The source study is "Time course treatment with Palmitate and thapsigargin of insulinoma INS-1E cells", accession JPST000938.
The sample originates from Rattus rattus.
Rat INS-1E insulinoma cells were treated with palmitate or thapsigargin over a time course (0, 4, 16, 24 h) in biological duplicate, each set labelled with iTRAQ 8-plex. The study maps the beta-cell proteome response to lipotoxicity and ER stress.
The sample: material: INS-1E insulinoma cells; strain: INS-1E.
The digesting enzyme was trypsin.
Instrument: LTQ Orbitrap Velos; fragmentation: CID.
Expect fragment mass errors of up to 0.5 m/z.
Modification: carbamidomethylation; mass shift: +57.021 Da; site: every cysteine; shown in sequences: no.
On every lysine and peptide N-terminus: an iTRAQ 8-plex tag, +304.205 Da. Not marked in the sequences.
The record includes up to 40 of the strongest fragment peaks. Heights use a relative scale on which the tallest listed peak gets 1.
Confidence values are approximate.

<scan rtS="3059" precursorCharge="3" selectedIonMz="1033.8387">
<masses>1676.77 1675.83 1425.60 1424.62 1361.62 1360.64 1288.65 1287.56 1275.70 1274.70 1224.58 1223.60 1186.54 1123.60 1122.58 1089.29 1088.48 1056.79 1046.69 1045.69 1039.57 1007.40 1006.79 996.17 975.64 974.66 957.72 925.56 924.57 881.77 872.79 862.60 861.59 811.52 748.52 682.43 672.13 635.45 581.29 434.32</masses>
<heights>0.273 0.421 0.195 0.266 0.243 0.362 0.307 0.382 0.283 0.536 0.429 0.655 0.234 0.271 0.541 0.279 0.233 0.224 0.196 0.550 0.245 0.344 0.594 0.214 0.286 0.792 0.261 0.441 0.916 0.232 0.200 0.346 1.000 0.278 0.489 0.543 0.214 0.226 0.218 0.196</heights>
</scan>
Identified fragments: 581.29: y5, 682.43: y6, 811.52: y7, 924.57: y8, 1039.57: y9, 1186.54: y10, 1287.56: y11, 1424.62: y12, 434.32: b1, 635.45: b3, 748.52: b4, 861.59: b5, 974.66: b6, 1045.69: b7, 1274.70: b10, 1675.83: b13, 957.72: b15++, 1088.48: b17++, 862.60: b5 iso1, 925.56: y8 iso1, 975.64: b6 iso1, 1046.69: b7 iso1, 1275.70: b10 iso1, 1425.60: y12 iso1, 1676.77: b13 iso1
Putative peptide: ENSLILAGGDCQLHTM[Oxidation]DLETGTFTR (prob. 0.99)
Elemental formula: C123[13C]7H211N36[15N]O46S2
Precursor error: -0.4 ppm
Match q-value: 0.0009
Precursor neutral mass: 3098.494 Da
Stretches of unproven order: N2-S3, G8-D10, C11-L13, G21-R25